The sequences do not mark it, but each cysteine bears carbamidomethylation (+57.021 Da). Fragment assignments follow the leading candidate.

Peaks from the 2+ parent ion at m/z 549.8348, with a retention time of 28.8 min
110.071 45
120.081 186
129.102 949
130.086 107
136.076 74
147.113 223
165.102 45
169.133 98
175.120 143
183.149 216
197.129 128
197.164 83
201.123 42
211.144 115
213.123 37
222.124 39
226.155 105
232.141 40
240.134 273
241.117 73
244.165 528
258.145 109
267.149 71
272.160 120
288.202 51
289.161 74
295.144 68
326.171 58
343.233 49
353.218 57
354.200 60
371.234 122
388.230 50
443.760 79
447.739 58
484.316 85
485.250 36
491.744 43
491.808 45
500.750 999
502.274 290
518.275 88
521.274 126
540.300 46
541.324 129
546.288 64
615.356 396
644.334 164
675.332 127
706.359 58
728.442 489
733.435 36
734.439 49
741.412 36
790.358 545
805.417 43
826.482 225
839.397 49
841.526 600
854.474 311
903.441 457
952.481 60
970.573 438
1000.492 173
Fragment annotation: y1 (175.120); y2 (232.141); y3 (289.161); y4 (388.230); y5 (502.274); y6 (615.356); y7 (728.442); y8 (841.526); y9 (970.573); b2 (258.145); b3 (371.234); b4 (484.316); y5-17 (485.250); b2-18 (240.134); b2-17 (241.117); b3-18 (353.218); b3-17 (354.200); a3 (343.233); prec-17^2 (541.324)
Ranked matches:
- KEILINVGGR (99%)
Error: -0.6 ppm
Neutral mass: 1097.655 Da

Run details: Ion dissociation was performed by HCD. The sample consists of synthetic peptides.